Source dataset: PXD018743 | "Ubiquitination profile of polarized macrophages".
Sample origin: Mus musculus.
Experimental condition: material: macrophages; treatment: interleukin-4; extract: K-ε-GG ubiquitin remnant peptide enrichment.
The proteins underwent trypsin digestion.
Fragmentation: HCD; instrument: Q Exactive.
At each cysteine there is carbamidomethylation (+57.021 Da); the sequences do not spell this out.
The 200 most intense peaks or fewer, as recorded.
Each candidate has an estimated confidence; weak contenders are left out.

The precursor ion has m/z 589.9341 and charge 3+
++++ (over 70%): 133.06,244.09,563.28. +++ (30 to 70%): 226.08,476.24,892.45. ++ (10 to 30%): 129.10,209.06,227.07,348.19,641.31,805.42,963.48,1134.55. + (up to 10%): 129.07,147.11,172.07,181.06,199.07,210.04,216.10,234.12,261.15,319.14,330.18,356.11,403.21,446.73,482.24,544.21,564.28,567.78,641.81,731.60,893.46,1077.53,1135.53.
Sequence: DQENFGNASK[GG]SGASNK
Confidence: almost certain
Also possible: nothing close
Modified residues: a diglycine remnant of ubiquitin on K10
Monoisotopic mass: 1766.7820 Da
Precursor mass error: -0.8 ppm
Matched intensity: 80%
Bond coverage: 12 of 15
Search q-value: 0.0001
Neutral mass: 1766.780 Da
Order not shown by the fragments: D1-Q2, E3-N4, G12-A13
Assignments: 129.07 [int(GA)] | 129.10 [y1-H2O+] | 147.11 [y1+] | 172.07 [int(GN)] | 216.10 [a2+] | 226.08 [b2-H2O+] | 227.07 [b2-NH3+] | 244.09 [b2+] | 261.15 [y2+] | 319.14 [int(NFG)] | 330.18 [y3-H2O+] | 348.19 [y3+] | 356.11 [b3-NH3+] | 403.21 [y7++] | 446.73 [y8++] | 476.24 [y5+] | 482.24 [y9++] | 563.28 [y6+] | 564.28 [y6+ isotope] | 567.78 [y11++] | 641.31 [y12++] | 641.81 [y12++ isotope] | 805.42 [y7+] | 892.45 [y8+] | 893.46 [y8+ isotope] | 963.48 [y9+] | 1077.53 [y10+] | 1134.55 [y11+]